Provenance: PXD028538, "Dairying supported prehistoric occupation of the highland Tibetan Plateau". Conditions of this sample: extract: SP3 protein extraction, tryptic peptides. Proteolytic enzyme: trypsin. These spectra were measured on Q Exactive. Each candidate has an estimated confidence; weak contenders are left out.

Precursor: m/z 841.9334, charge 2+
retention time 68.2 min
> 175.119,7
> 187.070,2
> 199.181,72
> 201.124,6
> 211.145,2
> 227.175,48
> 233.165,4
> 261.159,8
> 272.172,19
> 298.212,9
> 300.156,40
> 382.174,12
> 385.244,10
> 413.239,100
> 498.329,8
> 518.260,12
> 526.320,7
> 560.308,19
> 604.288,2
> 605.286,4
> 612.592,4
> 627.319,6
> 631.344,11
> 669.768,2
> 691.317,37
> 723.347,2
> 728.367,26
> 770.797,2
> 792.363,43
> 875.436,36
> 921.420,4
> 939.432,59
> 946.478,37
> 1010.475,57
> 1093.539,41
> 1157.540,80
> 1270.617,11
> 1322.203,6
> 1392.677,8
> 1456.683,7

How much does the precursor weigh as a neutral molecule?
(m/z − 1.00728) × 2 = 1681.852 Da.

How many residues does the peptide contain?
The peptide is 15 residues long.

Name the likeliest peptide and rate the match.
1. IIADIFAFTSANM(ox)PR - 0.99

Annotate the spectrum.
175.119 y1, 187.070 AD internal, 199.181 a2, 227.175 b2, 233.165 IF-CO internal, 261.159 IF internal, 272.172 y2, 298.212 b3, 300.156 IAD internal, 385.244 a4, 413.239 b4, 498.329 a5, 526.320 b5, 604.288 y5, 627.319 y6-CH4SO, 691.317 y6, 728.367 y7-CH4SO, 792.363 y7, 875.436 y8-CH4SO, 921.420 y8-H2O, 939.432 y8, 946.478 y9-CH4SO, 1010.475 y9, 1093.539 y10-CH4SO, 1157.540 y10, 1270.617 y11, 1456.683 y13

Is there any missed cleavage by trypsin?
No.